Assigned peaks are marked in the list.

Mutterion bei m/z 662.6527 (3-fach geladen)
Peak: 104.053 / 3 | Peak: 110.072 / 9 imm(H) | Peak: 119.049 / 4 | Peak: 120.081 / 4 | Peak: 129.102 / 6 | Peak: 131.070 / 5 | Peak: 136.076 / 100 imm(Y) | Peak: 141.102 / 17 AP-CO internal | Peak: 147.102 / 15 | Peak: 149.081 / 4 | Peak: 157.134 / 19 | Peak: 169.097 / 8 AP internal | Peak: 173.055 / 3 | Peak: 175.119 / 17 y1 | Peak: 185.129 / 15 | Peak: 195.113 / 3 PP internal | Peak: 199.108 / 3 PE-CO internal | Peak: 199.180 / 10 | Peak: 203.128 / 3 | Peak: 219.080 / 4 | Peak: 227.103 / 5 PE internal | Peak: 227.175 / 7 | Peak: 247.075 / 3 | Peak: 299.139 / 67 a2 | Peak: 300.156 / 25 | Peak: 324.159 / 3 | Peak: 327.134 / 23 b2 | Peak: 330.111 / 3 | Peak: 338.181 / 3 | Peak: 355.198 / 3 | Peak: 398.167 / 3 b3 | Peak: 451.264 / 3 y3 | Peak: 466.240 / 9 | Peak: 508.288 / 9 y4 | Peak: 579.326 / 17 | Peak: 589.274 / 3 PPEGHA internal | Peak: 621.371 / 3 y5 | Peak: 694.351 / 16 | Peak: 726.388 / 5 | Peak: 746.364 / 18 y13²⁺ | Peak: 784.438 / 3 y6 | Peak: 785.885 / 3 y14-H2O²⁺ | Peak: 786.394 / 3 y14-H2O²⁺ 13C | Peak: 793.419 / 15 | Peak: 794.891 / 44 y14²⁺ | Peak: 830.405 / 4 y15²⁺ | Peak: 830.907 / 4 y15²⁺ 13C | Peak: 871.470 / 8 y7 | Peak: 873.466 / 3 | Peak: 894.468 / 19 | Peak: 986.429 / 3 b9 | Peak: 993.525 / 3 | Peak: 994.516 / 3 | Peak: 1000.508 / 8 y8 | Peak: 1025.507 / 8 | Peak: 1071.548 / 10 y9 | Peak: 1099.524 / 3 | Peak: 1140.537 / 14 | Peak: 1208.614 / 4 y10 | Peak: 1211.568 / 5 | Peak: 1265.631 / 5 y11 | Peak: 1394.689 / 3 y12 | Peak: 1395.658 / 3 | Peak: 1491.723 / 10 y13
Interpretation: YYAPPEGHAESYLGYIR [0.99]
PTMs: none | Elemental formula: C93H128N22O27 | Calculated monoisotopic mass: 1984.9319 Da | Precursor error: +2.2 ppm | Backbone bonds with an ion: 14 of 16 | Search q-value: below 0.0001 | Protein's organism: Chlamydomonas reinhardtii | Neutral mass: 1984.936 Da | Residues whose order the peaks leave open: Y15-I16

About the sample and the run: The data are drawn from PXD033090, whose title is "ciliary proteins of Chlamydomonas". Biological source: Chlamydomonas reinhardtii. The study asks how different transition zone proteins control the protein composition of cilia in Chlamydomonas reinhardtii. Cilia were isolated from wild type and three transition zone mutants (tctn1, cep290, nphp4) and profiled by label-free proteomics. Peptides were generated by digestion with trypsin. Instrument = Q Exactive HF; fragmentation = HCD.